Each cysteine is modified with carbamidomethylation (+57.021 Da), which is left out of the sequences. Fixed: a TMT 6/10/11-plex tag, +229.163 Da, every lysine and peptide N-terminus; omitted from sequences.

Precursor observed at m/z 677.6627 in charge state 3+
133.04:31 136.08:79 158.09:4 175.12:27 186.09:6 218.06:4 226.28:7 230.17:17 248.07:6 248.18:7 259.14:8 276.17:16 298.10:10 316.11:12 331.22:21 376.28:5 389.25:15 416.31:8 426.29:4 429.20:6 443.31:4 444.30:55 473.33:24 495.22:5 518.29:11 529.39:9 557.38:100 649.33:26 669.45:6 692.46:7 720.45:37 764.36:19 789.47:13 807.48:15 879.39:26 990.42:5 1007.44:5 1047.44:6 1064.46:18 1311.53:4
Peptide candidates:
#1 TILYSCGQDDMEITR - 99%
Mods: only the fixed ones; Molecular formula: C82[13C]4H140N21[15N]O30S2; Calculated monoisotopic mass: 2029.9652 Da; Precursor mass error: +0.5 ppm; Bonds covered: 14 of 14; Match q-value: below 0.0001; Protein: Outer kinetochore KNL1 complex subunit KNL1 (KNL1, Q8NG31); Residues whose order the peaks leave open: none
Identified fragments:
133.04,Imm-C(cam)
136.08,Imm-Y
158.09,y1-NH3
175.12,y1
186.09,int(GQ)
218.06,int(CG)
230.17,tag ion
248.07,int(SC)
259.14,y2-NH3
276.17,y2
331.22,b1
389.25,y3
416.31,a2
426.29,b2-H2O
444.30,b2
495.22,y8-H2O^2
518.29,y4
529.39,a3
557.38,b3
649.33,y5
692.46,a4
720.45,b4
764.36,y6
789.47,b5-H2O
807.48,b5
879.39,y7
990.42,y8-NH3
1007.44,y8
1047.44,y9-NH3
1064.46,y9
1311.53,y11

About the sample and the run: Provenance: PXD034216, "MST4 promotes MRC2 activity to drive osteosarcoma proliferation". Source species: Homo sapiens. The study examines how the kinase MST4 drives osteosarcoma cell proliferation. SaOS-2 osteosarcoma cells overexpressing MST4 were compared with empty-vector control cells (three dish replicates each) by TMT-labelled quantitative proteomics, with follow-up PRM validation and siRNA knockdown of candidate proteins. Conditions of this sample: strain: SaOS-2; material: osteosarcoma cells; tmt mix: MST4 overexpression and empty vector control, three replicates each. The sample was digested using trypsin. Recorded with HCD fragmentation (instrument: Orbitrap Fusion).